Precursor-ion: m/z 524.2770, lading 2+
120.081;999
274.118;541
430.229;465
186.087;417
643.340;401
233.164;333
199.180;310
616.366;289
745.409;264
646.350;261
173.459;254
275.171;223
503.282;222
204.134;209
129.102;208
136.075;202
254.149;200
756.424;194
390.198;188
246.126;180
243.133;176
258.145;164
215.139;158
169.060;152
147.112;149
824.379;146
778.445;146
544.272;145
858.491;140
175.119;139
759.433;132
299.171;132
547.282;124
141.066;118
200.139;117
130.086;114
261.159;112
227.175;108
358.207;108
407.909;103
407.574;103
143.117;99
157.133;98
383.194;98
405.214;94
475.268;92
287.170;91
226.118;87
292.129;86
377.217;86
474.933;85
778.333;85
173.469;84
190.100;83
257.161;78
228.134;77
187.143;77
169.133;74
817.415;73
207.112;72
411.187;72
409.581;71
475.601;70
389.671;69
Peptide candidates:
1. GSFIVNPEGK | confident
Elemental formula: C47H74N12O15
Monoisotopic mass: 1046.5397 Da
Mass error: -0.2 ppm
Matched intensity: 33%
Cleavages seen: 6 of 9
Measured neutral mass: 1046.539 Da
Order taken from the database: G1-F3, P7-E8
Labelled peaks:
immonium F	120.081
y1-H2O	129.102
y1-NH3	130.086
y1	147.112
y2	204.134
b3-H2O	274.118
b3	292.129
a4	377.217
b4	405.214
y4	430.229
y5	544.272
y6	643.340
y7	756.424

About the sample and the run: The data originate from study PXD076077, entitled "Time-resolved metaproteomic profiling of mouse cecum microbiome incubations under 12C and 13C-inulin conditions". Enzyme: trypsin. Spectra from Orbitrap Fusion, fragmentation method HCD.